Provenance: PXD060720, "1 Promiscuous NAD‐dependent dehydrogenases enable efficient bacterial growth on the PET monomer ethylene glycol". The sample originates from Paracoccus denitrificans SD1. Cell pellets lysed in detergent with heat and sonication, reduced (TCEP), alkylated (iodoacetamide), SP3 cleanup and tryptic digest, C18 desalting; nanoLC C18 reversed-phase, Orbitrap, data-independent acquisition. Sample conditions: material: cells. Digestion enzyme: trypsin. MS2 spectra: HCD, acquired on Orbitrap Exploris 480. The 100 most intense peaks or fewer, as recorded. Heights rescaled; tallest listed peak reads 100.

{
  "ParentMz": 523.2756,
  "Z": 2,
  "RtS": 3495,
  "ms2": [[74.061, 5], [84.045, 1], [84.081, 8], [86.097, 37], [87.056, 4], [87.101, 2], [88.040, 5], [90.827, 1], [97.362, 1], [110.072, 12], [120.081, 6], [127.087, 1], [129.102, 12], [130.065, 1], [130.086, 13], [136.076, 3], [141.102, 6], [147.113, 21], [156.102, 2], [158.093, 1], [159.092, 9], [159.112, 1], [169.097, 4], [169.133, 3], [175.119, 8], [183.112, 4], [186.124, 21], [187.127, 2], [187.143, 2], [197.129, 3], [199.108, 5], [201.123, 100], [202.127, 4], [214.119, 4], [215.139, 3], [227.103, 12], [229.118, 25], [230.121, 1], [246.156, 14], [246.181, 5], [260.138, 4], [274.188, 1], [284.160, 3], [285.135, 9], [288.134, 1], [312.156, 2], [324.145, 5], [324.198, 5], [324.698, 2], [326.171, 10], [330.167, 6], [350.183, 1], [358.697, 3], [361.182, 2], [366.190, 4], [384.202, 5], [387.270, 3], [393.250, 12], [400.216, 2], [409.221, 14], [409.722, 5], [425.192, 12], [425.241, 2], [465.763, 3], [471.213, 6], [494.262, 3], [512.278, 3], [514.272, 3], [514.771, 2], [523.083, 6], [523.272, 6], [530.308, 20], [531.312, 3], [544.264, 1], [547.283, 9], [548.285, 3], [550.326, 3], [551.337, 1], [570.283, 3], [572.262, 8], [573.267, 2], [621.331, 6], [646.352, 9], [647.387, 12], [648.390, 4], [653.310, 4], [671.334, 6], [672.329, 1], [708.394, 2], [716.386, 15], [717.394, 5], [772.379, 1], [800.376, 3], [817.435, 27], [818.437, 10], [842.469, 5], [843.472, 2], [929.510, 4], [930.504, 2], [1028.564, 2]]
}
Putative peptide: DLTWHFVK (confidence 99%)
Chemical formula: C51H72N12O12; Precursor mass error: -2.5 ppm; Explained intensity: 68%; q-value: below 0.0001; Protein match: beta-hydroxyaspartate dehydratase (bhcB, A1B8Z2); Residues the ladder does not order: none
Annotated peaks:
74.061 → immonium T
84.081 → immonium K-NH3
86.097 → immonium L/I
87.101 → immonium L/I 13C
88.040 → a1
110.072 → immonium H
120.081 → immonium F
129.102 → y1-H2O
130.086 → y1-NH3
147.113 → y1
159.092 → immonium W
187.143 → int. LT-CO
197.129 → int. LT-H2O
201.123 → a2
202.127 → a2 13C
215.139 → int. LT
229.118 → b2
230.121 → b2 13C
246.181 → y2
260.138 → int. TW-CO
285.135 → int. HF
288.134 → int. TW
312.156 → b3-H2O
324.145 → int. WH
330.167 → b3
350.183 → y5-NH3 2+
358.697 → y5 2+
384.202 → int. HFV
393.250 → y3
400.216 → y6-H2O 2+
409.221 → y6 2+
409.722 → y6 2+ 13C
425.192 → int. TWH
465.763 → y7 2+
471.213 → int. WHF
514.272 → precursor-H2O 2+
514.771 → precursor-H2O 2+ 13C
530.308 → y4
531.312 → y4 13C
570.283 → int. WHFV
572.262 → int. TWHF
573.267 → int. TWHF 13C
653.310 → b5
716.386 → y5
717.394 → y5 13C
772.379 → a6
800.376 → b6
817.435 → y6
818.437 → y6 13C